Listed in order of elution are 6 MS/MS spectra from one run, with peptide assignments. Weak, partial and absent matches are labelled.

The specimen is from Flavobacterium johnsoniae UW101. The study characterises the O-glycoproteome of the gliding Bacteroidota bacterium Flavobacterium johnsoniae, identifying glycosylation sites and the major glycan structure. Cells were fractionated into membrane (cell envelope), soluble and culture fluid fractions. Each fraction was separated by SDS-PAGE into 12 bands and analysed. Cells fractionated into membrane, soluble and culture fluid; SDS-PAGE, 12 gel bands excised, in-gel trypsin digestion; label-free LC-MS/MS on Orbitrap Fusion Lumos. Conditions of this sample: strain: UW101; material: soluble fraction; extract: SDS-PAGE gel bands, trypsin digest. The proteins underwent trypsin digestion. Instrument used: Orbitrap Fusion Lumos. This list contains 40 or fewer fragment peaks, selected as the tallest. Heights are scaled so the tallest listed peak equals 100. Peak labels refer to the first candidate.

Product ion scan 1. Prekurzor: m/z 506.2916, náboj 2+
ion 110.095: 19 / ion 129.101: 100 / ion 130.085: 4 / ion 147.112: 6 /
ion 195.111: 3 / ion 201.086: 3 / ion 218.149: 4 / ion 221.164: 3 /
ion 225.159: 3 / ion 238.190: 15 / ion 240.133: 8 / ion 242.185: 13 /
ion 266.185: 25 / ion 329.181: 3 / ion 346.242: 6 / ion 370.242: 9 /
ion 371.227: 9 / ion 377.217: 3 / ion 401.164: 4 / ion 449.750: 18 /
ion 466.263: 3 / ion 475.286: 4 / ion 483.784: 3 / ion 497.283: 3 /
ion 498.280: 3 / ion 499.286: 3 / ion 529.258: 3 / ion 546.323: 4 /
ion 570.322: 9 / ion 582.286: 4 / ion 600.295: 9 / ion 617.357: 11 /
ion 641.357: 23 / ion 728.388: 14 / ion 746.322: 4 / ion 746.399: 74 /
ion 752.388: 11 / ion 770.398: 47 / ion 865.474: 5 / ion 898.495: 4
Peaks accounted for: [(147.112, "y1"), (641.357, "y5"), (770.398, "y6"), (898.495, "y7"), (449.750, "y7^2"), (242.185, "b2"), (371.227, "b3"), (865.474, "b7"), (129.101, "y1-18"), (130.085, "y1-17"), (752.388, "y6-18"), (225.159, "b2-17"), (497.283, "p-18^2")]
ID: IKEIIDH(+15.99)K 0.20 or KIEIIDH(+15.99)K 0.15
These differ by one swap of neighbours.

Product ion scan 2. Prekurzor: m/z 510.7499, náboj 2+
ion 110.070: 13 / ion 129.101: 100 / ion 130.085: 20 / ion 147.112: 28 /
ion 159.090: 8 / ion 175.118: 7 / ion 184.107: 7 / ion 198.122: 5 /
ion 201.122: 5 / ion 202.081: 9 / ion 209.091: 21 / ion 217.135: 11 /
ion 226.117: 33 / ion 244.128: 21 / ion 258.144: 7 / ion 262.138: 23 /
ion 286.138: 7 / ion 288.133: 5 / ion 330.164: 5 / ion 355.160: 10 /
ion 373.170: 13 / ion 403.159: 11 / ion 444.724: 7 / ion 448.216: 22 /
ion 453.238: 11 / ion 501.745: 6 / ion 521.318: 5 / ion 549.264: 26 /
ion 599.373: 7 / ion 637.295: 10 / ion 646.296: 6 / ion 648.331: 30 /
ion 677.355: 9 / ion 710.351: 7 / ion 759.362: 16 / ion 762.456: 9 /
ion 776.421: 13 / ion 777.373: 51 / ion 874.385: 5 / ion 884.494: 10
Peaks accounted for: [(147.112, "y1"), (262.138, "y2"), (448.216, "y3"), (549.264, "y4"), (648.331, "y5"), (777.373, "y6"), (453.238, "y7^2"), (244.128, "b2"), (373.170, "b3"), (759.362, "b6"), (874.385, "b7"), (129.101, "y1-18"), (130.085, "y1-17"), (444.724, "y7-17^2"), (226.117, "b2-18"), (355.160, "b3-18"), (501.745, "p-18^2"), (201.122, "internal VT"), (258.144, "internal KE"), (288.133, "internal TW"), (330.164, "internal EVT"), (403.159, "internal TWD"), (159.090, "immonium W")]
ID: DKEVTWDK 0.99
PTMs: none
Precursor error: -7.0 ppm
Protein's organism: Flavobacterium johnsoniae

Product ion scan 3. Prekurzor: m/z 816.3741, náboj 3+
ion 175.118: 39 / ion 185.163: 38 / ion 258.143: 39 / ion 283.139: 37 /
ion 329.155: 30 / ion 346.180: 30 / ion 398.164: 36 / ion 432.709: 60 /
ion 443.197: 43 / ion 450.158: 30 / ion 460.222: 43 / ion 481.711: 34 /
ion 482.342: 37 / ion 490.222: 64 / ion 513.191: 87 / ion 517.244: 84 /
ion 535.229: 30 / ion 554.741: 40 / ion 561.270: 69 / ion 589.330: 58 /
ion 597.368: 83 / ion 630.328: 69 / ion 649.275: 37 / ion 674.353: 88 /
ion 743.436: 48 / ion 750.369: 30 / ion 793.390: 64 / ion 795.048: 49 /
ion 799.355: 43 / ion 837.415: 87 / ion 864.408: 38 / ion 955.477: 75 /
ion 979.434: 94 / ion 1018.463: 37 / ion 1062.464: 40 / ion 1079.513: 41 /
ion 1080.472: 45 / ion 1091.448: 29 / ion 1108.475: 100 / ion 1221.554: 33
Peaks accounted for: [(175.118, "y1"), (346.180, "y3"), (460.222, "y4"), (561.270, "y5"), (674.353, "y6"), (837.415, "y7"), (1079.513, "y9"), (482.342, "b4"), (597.368, "b5"), (750.369, "b6"), (864.408, "b7"), (432.709, "b7^2"), (979.434, "b8"), (490.222, "b8^2"), (1108.475, "b9"), (554.741, "b9^2"), (1221.554, "b10"), (329.155, "y3-17"), (443.197, "y4-17"), (481.711, "b8-17^2"), (1091.448, "b9-17"), (185.163, "a2")]
ID: IVLRDENDELM(+15.99)NQYLTNNGR with an aluminium ion in place of three protons (+23.958 Da) (unlocalised) 0.90
Protein's organism: Flavobacterium johnsoniae

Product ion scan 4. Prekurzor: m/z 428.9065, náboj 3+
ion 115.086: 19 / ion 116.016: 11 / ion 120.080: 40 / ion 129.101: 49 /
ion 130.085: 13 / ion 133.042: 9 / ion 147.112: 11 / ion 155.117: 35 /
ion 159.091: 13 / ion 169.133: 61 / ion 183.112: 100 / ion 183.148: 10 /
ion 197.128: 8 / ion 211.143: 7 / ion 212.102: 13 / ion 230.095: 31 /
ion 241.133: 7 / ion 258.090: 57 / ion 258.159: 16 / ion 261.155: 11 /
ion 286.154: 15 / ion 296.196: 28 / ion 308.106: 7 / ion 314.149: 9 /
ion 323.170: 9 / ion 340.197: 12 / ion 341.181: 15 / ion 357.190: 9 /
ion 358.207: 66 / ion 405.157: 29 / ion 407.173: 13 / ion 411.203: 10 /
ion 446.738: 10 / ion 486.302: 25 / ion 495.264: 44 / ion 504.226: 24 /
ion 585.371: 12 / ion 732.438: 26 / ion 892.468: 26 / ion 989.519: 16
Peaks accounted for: [(147.112, "y1"), (261.155, "y2"), (358.207, "y3"), (486.302, "y4"), (585.371, "y5"), (732.438, "y6"), (892.468, "y7"), (446.738, "y7^2"), (989.519, "y8"), (495.264, "y8^2"), (183.112, "b2"), (296.196, "b3"), (129.101, "y1-18"), (130.085, "y1-17"), (340.197, "y3-18"), (341.181, "y3-17"), (155.117, "a2"), (183.148, "internal LP-28"), (211.143, "internal LP"), (212.102, "internal PN"), (230.095, "internal PC(+57.02)-28"), (258.090, "internal PC(+57.02)"), (308.106, "internal C(+57.02)F"), (405.157, "internal PC(+57.02)F"), (407.173, "internal C(+57.02)FV"), (504.226, "internal PC(+57.02)FV"), (120.080, "immonium F"), (133.042, "immonium C(cam)")]
ID: (+26.02)-VGLPC(+57.02)FVKPNK 0.85
PTMs: an acetaldehyde adduct on the N-terminus and carbamidomethylation on C5
Precursor error: -6.5 ppm
Protein's organism: Flavobacterium johnsoniae

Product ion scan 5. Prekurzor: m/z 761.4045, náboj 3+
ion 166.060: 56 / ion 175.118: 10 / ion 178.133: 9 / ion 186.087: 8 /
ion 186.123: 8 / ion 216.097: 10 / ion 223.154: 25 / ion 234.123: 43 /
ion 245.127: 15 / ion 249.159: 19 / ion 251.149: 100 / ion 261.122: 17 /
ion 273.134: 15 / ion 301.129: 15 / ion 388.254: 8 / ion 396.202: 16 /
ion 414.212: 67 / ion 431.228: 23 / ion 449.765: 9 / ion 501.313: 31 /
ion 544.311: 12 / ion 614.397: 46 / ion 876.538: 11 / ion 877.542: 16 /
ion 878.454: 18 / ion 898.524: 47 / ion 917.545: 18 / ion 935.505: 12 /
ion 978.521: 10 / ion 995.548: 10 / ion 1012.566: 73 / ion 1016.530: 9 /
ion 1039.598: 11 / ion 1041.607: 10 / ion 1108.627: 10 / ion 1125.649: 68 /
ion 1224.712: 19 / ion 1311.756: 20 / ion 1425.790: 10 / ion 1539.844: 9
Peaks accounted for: [(501.313, "y4"), (614.397, "y5"), (898.524, "y7"), (449.765, "y7^2"), (1012.566, "y8"), (1125.649, "y9"), (1224.712, "y10"), (1311.756, "y11"), (1425.790, "y12"), (1539.844, "y13"), (878.454, "y15^2"), (1016.530, "y17^2"), (251.149, "b2"), (414.212, "b3"), (186.123, "y1-17"), (995.548, "y8-17"), (1108.627, "y9-17"), (396.202, "b3-18"), (223.154, "a2"), (186.087, "internal GQ"), (273.134, "internal HY-28"), (301.129, "internal HY")]
ID: IHYISENNSVLNHFLGQIR(+28.03) 0.65

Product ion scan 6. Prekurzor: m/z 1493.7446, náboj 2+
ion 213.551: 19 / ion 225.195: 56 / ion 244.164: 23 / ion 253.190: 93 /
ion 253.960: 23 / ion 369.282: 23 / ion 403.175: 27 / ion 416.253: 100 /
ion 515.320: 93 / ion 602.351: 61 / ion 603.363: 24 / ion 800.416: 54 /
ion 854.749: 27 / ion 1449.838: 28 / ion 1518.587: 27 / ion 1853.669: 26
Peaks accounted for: [(244.164, "y2"), (253.190, "b2"), (416.253, "b3"), (515.320, "b4"), (602.351, "b5"), (800.416, "b7-18"), (225.195, "a2")]
ID: (+26.02)-ILYVSSEVVPYLAENEVSLM(+15.99)SYDVPK 0.40